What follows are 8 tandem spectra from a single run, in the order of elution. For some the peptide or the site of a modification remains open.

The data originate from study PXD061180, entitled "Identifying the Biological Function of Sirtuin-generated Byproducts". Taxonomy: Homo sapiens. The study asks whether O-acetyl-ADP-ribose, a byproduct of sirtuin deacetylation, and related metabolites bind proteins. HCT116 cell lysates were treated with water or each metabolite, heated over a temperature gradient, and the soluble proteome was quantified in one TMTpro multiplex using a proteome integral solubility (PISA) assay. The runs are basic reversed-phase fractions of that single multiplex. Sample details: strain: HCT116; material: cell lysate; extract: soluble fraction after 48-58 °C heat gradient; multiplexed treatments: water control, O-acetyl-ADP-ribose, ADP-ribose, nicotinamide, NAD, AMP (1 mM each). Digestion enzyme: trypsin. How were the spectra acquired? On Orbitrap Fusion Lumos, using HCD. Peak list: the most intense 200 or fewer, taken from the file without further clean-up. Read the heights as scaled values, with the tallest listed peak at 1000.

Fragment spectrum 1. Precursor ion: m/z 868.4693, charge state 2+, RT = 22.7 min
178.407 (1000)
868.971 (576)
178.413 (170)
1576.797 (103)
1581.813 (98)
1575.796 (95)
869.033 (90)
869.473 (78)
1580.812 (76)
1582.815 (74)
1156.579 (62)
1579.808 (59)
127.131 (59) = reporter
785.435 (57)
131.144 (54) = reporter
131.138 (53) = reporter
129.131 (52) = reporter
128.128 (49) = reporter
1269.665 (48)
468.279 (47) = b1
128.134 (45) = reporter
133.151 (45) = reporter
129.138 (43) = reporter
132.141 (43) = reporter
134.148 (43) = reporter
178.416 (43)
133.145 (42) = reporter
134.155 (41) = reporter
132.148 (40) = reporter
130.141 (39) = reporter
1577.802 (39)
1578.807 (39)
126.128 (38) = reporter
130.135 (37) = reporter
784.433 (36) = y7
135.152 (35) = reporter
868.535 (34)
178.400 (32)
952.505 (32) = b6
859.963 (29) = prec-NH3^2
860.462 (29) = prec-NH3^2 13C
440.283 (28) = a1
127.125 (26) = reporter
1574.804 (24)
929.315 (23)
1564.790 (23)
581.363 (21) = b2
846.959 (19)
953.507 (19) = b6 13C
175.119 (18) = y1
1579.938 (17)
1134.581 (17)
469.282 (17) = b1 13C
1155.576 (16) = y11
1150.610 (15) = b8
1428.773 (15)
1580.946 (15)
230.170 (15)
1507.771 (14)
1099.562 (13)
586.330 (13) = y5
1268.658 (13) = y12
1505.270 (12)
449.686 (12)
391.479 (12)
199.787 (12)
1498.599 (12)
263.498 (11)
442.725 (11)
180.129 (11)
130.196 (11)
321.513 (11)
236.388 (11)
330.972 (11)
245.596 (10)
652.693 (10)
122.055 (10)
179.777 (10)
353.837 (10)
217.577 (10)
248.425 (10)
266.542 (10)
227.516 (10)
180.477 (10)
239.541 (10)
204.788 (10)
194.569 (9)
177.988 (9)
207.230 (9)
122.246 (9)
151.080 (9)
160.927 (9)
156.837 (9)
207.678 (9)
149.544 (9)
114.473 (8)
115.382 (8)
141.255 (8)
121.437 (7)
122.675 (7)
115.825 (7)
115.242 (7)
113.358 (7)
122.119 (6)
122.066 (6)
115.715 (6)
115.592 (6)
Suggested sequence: [+304.2071]-YLGGQEPTPSNIR (75%)

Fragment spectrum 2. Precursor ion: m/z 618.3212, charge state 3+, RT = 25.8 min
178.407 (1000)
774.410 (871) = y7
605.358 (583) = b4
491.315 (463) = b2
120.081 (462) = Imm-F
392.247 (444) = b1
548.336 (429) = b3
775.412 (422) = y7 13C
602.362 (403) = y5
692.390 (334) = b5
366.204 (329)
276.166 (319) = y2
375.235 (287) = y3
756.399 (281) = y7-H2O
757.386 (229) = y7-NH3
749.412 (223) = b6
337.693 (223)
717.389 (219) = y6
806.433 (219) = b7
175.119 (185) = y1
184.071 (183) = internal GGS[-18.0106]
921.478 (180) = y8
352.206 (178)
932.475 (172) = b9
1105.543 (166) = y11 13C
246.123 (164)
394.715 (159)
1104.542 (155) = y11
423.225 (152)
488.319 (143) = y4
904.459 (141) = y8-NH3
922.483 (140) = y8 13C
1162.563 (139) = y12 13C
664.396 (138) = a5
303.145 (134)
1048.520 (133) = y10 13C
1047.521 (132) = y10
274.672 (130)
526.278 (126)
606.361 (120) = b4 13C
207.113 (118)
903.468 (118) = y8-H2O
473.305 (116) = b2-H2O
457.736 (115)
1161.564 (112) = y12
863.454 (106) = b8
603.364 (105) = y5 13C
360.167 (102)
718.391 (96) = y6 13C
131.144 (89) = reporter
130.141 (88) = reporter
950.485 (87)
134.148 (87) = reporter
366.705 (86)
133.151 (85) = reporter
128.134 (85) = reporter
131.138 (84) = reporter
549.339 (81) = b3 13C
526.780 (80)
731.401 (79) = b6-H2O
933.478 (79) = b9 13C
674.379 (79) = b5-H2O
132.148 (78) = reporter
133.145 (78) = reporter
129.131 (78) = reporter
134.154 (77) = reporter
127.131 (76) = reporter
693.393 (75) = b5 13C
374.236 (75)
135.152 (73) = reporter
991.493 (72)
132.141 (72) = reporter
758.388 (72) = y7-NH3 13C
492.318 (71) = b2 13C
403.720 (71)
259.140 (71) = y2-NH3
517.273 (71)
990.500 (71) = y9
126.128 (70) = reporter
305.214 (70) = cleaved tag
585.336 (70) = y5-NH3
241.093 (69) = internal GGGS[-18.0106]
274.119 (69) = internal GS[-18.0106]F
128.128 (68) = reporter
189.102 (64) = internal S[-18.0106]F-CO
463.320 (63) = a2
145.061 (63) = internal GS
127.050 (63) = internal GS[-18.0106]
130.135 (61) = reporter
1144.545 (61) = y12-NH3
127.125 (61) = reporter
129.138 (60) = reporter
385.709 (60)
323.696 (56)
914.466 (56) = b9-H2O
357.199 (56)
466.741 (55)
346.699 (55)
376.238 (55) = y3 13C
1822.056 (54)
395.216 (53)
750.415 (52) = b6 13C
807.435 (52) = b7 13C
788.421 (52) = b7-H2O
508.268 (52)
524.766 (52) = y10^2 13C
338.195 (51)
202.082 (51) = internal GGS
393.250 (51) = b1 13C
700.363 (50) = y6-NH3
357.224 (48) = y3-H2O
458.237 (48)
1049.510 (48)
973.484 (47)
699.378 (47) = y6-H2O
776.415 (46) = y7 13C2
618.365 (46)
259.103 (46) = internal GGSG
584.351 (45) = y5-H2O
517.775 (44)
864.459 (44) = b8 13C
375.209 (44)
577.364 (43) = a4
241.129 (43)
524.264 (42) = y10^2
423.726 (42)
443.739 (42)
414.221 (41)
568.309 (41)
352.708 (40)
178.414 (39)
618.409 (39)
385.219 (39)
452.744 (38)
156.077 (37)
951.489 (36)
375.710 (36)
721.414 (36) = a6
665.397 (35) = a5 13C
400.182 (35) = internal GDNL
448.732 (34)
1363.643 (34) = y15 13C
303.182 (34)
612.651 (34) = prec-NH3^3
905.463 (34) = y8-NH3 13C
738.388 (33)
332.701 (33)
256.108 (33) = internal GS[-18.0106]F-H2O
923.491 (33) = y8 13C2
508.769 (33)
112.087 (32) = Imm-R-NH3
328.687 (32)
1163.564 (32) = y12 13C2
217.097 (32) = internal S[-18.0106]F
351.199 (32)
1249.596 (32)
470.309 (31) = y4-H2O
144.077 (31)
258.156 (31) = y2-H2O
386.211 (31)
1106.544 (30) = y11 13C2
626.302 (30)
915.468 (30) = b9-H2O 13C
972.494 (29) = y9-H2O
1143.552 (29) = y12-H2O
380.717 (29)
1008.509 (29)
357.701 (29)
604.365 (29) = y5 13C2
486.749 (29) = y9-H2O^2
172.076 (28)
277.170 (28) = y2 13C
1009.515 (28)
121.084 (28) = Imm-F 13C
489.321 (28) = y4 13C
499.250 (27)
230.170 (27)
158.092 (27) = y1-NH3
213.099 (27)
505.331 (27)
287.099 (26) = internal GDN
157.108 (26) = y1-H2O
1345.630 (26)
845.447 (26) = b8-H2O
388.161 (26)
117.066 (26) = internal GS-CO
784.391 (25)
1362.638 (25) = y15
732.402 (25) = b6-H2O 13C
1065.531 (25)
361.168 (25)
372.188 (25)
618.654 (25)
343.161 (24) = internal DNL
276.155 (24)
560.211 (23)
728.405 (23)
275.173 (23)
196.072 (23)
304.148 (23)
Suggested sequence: [+304.2071]-SVGGSGGGS[-18.0106]FGDNLVTR (90%)

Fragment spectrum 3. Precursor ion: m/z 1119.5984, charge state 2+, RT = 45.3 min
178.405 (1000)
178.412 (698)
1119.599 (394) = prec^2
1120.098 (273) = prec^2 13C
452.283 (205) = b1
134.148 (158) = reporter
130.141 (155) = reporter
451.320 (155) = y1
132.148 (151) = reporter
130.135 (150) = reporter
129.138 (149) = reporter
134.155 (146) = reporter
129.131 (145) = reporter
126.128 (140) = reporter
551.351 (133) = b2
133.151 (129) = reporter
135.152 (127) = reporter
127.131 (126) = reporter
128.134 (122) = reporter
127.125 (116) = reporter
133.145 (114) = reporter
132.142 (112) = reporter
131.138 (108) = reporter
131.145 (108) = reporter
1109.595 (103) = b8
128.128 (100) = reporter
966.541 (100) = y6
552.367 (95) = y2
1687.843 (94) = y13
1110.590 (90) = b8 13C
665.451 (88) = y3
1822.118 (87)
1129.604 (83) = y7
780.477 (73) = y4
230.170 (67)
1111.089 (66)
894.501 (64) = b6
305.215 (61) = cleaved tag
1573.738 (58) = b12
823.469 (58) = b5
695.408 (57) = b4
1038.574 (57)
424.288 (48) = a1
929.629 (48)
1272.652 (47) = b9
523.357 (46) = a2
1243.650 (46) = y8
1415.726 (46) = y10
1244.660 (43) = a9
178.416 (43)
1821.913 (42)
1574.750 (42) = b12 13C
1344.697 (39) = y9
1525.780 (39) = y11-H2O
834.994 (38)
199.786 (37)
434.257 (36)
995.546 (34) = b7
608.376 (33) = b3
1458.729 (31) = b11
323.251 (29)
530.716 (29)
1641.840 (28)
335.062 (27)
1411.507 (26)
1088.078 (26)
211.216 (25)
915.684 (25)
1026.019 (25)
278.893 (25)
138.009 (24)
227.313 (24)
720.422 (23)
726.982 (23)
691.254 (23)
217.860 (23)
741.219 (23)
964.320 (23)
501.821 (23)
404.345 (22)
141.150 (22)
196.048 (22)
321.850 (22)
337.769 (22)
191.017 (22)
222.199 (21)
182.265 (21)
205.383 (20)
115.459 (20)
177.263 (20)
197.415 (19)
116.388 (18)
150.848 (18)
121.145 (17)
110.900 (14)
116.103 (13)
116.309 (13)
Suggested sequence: [+304.2071]-FVGSQATNYGEDLTK[+304.2071] (99%)

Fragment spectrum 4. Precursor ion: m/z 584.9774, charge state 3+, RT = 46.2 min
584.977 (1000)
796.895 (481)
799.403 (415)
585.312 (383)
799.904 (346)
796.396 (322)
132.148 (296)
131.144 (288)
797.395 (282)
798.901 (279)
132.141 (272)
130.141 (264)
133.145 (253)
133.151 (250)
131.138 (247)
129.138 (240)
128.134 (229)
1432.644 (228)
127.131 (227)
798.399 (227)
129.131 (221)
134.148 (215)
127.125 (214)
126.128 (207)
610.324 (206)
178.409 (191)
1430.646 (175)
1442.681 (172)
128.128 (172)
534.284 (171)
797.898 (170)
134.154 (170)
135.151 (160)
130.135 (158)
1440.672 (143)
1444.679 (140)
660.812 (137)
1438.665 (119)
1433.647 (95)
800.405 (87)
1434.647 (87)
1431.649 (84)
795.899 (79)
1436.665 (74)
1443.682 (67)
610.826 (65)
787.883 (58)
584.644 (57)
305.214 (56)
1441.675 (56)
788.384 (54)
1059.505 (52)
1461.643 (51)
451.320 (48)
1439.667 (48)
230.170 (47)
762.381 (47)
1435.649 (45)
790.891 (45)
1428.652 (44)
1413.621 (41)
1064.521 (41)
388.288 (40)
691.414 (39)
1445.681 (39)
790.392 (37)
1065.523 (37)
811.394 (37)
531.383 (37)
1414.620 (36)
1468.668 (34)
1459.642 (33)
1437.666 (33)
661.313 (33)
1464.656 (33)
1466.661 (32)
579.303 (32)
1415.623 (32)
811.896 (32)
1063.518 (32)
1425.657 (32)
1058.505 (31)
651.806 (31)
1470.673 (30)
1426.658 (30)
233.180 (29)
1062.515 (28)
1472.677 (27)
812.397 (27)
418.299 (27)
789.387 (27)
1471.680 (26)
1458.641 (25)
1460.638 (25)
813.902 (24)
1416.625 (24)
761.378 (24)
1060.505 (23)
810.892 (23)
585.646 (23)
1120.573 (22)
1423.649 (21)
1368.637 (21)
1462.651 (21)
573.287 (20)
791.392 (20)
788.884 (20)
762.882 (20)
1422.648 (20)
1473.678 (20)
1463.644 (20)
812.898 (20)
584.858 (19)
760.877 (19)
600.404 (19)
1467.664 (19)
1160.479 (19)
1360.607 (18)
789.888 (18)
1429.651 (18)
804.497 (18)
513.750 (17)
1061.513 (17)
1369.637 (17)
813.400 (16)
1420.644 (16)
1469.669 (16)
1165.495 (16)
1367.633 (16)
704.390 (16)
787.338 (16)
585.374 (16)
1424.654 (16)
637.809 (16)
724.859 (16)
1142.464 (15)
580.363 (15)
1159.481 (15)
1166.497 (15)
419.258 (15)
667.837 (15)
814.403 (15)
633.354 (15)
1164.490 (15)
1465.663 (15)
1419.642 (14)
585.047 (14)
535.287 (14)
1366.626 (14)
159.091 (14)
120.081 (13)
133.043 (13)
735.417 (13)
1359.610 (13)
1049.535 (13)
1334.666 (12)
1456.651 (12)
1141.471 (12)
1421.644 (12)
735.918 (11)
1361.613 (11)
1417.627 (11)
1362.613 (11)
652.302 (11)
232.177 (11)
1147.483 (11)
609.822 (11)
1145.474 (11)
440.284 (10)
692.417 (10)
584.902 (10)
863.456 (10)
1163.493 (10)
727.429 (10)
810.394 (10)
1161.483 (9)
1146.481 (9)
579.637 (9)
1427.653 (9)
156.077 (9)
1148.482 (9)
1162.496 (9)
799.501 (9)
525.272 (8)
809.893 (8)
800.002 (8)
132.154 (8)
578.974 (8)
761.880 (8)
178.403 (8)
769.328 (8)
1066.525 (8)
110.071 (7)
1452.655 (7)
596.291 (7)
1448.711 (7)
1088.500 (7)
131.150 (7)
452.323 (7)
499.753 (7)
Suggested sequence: no reliable match

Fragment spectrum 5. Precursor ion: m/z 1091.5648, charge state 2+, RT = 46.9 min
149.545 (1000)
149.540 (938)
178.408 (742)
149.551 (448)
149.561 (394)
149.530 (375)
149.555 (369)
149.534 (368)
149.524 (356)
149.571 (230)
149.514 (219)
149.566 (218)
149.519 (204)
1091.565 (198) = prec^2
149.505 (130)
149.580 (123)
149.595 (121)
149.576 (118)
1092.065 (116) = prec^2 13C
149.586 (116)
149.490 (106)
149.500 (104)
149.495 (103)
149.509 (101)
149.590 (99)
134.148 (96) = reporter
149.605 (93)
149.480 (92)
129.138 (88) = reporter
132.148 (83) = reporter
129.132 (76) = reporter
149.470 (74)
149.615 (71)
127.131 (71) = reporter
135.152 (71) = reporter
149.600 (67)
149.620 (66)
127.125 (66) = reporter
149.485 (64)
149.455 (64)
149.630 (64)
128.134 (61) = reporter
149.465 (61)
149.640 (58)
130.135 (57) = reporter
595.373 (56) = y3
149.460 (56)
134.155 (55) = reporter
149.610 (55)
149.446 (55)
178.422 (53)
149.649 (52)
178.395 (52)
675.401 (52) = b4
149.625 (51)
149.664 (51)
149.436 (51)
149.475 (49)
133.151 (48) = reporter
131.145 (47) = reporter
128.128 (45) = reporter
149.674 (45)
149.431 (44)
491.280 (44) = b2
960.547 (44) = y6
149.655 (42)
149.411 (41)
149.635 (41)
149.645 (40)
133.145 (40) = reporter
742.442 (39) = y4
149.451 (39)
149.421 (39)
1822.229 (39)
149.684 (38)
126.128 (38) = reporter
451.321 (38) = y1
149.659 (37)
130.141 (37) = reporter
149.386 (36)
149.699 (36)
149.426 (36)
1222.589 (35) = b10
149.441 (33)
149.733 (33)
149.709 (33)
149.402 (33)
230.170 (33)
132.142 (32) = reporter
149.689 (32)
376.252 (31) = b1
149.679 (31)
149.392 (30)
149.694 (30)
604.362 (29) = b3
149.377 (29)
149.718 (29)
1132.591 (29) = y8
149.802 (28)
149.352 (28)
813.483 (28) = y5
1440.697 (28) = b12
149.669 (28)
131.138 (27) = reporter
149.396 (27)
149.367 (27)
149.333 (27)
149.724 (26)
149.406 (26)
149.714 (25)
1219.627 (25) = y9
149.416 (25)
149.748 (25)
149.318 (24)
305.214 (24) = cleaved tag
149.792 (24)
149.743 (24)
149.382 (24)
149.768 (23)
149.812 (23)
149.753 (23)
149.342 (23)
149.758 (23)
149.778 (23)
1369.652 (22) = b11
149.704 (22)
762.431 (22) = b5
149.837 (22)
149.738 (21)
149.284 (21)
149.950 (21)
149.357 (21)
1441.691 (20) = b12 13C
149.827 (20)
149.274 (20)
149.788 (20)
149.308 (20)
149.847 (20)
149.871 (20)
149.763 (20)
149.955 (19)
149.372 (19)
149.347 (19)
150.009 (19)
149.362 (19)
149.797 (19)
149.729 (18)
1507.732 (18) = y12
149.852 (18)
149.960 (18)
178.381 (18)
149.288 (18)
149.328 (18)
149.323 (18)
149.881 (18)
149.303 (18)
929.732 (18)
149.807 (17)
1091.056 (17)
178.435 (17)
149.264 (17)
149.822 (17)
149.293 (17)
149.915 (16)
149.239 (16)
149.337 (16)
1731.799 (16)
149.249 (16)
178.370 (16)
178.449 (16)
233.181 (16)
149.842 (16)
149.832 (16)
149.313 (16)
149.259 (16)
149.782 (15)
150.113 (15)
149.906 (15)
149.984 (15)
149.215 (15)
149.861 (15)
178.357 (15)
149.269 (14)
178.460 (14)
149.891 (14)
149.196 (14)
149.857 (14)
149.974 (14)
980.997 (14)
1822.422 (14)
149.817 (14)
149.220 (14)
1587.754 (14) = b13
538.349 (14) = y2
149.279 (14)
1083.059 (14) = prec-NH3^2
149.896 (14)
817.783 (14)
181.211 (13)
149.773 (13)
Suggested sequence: [+304.2071]-ADLASSNSGDFAFGSK[+304.2071] (90%)

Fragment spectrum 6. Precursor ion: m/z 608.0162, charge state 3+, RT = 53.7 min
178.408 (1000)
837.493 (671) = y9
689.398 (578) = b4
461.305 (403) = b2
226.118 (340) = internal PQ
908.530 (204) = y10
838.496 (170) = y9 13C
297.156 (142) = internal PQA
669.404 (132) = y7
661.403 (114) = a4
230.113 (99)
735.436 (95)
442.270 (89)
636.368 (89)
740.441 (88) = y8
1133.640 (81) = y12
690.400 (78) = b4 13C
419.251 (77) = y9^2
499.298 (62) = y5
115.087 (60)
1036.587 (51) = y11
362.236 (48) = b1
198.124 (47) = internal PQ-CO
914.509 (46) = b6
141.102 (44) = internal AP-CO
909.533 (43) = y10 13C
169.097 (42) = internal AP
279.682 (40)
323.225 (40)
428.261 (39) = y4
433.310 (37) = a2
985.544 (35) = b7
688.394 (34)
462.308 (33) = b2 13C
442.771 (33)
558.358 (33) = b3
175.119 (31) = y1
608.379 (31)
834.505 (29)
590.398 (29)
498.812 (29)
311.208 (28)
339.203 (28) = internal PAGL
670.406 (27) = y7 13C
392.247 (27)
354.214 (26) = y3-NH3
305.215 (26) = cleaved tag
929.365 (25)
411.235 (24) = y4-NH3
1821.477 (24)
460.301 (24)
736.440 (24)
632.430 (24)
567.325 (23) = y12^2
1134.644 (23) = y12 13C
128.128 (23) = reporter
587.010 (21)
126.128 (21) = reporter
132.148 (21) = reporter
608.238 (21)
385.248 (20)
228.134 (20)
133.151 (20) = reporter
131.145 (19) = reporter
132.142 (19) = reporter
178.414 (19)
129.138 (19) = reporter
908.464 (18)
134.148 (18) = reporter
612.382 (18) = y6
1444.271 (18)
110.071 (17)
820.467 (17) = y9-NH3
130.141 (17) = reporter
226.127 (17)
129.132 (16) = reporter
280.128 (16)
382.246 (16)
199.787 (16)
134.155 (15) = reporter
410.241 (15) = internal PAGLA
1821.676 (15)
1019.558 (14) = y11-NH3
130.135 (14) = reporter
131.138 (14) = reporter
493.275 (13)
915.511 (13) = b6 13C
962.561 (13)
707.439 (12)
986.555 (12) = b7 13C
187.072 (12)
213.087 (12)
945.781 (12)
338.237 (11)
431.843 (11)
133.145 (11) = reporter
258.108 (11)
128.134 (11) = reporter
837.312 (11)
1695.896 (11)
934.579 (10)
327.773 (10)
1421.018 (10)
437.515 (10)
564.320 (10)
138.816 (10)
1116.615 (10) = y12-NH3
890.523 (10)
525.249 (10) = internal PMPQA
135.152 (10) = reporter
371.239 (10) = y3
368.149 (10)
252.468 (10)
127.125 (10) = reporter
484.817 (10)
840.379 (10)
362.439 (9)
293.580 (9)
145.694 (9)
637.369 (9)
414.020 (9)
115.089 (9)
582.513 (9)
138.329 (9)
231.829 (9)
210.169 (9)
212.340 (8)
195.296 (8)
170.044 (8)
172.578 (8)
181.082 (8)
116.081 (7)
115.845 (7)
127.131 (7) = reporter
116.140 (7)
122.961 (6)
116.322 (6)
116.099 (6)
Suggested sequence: [+304.2071]-GVPMPQAPAGLAGPVR (99%)

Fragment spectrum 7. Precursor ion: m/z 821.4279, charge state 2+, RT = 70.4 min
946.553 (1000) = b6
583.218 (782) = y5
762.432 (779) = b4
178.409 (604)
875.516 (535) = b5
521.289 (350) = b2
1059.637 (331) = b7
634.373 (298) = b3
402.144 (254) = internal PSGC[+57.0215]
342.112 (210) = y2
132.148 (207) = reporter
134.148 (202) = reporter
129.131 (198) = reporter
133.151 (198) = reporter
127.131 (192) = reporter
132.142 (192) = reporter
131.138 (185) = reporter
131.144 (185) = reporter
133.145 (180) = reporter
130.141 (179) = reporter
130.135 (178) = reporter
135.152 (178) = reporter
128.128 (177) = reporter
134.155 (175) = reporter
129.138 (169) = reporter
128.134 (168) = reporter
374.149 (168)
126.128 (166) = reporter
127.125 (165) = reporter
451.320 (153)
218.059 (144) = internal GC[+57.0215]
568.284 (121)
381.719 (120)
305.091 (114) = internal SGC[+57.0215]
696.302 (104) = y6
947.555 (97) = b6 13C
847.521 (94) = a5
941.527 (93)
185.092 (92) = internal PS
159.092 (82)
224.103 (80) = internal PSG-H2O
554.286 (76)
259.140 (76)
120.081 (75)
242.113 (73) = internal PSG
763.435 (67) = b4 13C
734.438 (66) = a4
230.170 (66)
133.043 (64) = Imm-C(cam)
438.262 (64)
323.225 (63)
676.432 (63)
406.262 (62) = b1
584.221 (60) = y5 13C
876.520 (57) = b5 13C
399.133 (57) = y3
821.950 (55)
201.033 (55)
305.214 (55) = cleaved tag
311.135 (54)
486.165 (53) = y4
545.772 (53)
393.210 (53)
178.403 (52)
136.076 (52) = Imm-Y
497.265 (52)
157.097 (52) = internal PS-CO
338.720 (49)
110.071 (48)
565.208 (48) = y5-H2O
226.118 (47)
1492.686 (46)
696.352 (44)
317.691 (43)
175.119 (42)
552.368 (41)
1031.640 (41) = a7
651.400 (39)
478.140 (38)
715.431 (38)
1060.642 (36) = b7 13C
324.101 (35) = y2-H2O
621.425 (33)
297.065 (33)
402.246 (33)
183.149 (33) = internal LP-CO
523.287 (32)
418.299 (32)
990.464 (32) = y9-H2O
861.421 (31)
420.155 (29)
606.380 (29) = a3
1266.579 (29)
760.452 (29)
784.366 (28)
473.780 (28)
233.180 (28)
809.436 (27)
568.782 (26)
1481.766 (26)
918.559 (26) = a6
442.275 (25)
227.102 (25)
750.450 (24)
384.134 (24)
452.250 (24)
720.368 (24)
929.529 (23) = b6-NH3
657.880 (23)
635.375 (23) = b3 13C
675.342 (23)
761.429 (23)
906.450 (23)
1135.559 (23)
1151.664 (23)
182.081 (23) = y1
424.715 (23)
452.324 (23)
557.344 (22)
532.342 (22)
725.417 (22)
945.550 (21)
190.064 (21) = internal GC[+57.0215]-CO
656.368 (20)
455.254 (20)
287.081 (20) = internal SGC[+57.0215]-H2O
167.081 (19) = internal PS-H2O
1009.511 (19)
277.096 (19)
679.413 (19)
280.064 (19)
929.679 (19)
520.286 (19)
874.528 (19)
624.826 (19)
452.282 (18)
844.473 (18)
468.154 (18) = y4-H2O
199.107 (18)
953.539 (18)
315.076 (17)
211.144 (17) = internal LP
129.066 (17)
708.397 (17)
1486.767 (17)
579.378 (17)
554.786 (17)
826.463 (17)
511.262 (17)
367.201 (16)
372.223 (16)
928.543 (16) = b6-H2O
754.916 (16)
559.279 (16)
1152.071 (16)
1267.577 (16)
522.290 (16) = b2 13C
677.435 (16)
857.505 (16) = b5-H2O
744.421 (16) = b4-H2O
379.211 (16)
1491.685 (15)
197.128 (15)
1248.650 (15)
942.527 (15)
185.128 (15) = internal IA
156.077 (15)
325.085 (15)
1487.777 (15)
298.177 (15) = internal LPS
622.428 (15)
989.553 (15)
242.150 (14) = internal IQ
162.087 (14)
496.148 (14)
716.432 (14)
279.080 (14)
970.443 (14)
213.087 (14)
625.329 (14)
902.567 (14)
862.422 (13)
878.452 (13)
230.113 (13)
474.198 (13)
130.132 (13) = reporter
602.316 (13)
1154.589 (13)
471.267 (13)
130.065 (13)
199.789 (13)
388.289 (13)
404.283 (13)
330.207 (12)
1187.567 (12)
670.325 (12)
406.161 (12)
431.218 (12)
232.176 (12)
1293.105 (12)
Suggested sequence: [+304.2071]-TDIQIALPSGC[+57.0215]Y (99%)

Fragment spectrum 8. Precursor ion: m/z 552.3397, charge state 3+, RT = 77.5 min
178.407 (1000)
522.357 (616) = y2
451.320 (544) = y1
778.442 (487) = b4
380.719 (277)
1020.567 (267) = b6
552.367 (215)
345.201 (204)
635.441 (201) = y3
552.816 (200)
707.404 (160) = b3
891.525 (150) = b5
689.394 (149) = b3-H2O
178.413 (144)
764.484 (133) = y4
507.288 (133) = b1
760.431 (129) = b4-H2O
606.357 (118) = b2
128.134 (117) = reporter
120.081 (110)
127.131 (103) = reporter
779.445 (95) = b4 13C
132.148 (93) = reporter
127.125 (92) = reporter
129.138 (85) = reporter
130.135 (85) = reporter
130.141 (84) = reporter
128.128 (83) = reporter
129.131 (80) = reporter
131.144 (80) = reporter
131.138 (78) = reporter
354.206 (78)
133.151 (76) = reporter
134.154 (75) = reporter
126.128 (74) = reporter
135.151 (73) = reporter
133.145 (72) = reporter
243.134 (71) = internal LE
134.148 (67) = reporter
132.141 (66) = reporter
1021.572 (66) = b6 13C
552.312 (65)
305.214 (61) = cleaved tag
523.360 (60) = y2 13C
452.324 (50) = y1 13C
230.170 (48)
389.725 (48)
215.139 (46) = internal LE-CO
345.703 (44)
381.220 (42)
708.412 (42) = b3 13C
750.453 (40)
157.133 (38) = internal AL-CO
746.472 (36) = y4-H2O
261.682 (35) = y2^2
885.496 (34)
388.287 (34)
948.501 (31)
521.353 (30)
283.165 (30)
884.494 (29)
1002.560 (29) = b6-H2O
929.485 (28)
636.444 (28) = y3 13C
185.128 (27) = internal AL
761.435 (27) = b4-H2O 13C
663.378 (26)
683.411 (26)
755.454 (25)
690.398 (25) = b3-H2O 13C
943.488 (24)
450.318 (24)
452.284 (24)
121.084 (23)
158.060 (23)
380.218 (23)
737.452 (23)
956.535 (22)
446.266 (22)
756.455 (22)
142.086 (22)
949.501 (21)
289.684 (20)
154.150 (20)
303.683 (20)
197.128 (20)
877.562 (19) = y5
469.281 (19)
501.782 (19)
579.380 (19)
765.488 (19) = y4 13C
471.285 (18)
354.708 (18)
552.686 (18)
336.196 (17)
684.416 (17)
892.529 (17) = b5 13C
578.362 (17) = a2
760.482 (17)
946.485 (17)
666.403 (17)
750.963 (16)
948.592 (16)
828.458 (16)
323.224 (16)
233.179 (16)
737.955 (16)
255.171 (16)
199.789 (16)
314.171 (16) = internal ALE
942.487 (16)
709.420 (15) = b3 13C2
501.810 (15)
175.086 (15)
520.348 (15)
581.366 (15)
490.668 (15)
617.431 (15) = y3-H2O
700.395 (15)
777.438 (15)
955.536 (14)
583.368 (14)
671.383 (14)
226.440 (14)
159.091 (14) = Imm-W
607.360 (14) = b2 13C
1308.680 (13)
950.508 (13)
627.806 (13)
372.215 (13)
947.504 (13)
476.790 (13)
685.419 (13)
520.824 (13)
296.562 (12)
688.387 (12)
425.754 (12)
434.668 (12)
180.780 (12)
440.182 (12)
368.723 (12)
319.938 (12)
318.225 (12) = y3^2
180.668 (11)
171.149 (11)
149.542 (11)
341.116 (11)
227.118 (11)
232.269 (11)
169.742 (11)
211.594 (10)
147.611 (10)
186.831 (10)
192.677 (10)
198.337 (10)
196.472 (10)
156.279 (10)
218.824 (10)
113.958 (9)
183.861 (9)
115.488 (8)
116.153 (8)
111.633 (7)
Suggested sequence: [+304.2071]-W[+15.9949]VTALELAK[+304.2071] (90%)